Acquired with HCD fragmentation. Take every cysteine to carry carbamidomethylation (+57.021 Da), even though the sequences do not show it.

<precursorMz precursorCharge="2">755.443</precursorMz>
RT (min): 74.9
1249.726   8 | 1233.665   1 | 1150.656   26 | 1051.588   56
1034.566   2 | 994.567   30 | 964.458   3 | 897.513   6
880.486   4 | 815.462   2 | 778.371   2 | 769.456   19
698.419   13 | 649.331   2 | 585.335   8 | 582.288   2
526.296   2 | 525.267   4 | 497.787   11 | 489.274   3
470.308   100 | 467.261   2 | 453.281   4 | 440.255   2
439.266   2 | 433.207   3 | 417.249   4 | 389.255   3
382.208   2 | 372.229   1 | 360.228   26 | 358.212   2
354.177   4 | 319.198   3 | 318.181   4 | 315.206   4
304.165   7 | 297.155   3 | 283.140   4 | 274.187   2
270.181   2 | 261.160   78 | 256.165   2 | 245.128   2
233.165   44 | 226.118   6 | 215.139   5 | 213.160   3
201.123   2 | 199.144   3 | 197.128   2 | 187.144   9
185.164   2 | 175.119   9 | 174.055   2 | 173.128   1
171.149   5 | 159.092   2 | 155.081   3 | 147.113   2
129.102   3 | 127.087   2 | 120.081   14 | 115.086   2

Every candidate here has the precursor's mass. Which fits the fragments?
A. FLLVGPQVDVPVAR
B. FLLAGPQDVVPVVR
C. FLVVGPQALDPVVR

C, namely FLVVGPQALDPVVR.

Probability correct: 99%
Marked peaks: 470.308 [y4]; 261.160 [b2]; 1051.588 [y10]; 233.165 [a2]; 994.567 [y9]; 360.228 [b3]; 1150.656 [y11]; 769.456 [y7]; 120.081 [imm(F)]; 698.419 [y6]; 497.787 [y9++]; 175.119 [y1]; 585.335 [y5]; 1249.726 [y12]; 226.118 [PQ internal]; 897.513 [y8]; 171.149 [VV-CO internal]; 525.267 [PQALD internal]; 453.281 [y4-NH3]; 354.177 [GPQA internal]; 283.140 [GPQ internal]; 880.486 [y8-NH3]; 297.155 [PQA internal]; 155.081 [GP internal]; 213.160 [LV internal]; 199.144 [VV internal]; 489.274 [y9-NH3++]; 1034.566 [y10-NH3]; 185.164 [LV-CO internal]; 256.165 [VVG internal]; 526.296 [y10++]; 274.187 [y2]; 127.087 [GP-CO internal]; 197.128 [PV internal]; 440.255 [y8-H2O++]; 382.208 [VGPQ internal]